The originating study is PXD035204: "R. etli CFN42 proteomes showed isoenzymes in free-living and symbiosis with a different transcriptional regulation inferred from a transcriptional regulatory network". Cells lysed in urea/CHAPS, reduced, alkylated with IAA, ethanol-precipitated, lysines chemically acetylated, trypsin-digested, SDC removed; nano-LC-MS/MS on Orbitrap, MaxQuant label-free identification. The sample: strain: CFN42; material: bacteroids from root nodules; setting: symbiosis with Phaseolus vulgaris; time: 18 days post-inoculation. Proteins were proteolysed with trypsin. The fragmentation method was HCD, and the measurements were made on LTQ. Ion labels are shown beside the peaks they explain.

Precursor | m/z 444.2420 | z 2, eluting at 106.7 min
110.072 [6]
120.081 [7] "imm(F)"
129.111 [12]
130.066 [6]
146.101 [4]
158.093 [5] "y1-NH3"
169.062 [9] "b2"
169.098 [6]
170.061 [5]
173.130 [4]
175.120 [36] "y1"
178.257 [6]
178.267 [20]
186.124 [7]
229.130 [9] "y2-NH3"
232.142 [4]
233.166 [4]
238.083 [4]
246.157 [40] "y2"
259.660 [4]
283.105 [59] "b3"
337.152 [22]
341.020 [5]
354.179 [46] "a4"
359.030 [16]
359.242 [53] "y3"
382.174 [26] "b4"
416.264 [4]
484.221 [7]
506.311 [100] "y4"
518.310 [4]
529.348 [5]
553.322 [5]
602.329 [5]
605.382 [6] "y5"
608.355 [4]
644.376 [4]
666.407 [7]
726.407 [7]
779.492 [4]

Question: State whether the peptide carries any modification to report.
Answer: Yes, it is modified: cyclisation to pyroglutamate on the N-terminus.

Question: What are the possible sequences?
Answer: (pyro)-QGNVFIAR
ID confidence: 99%
Could also be: nothing close

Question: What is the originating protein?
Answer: Hypothetical conserved protein (RHE_CH01929, Q2K8X1), residues 75 to 82.

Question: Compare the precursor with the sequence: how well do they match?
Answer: +3.8 ppm, based on a calculated m/z of 444.2403.

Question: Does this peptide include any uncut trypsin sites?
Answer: No missed sites.